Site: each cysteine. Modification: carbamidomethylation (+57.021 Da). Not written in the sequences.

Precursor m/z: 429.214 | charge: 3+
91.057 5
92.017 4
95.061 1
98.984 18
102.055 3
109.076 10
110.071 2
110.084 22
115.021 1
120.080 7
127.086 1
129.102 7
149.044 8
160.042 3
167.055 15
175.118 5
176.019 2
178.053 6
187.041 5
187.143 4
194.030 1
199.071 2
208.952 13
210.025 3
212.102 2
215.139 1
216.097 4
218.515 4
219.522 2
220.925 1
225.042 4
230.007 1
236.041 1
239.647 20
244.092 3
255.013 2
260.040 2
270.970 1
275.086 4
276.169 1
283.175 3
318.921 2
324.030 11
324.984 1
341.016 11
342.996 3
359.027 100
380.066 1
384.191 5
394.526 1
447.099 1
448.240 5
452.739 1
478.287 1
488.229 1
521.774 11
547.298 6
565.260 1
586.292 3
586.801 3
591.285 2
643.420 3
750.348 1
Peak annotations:
| m/z | ion |
|---|---|
| 175.12 | y1 +R |
| 478.29 | y3 +FR |
| 239.65 | y3²⁺ |
| 384.19 | y6²⁺ +SSD |
| 448.24 | y7²⁺ +K |
| 521.77 | y8²⁺ +F |
| 586.29 | y9²⁺ +E |
| 244.09 | b2 +NE |
| 750.35 | y6-NH3 |
| 216.10 | a2 |
| 102.06 | imm(E) |
| 120.08 | imm(F) |
Interpretation: NEFKSSDFRR 0.99
PTMs: none | Share of listed intensity explained: 18% | Cleavages seen: 6 of 9 | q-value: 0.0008 | Precursor neutral mass: 1284.620 Da | Residues whose order the peaks leave open: S5-D7, F8-R9

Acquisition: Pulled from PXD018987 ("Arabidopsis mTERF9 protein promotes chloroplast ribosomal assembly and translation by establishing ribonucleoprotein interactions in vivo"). The sample derives from Arabidopsis thaliana. Digestion: trypsin. Analysis was carried out on Q Exactive.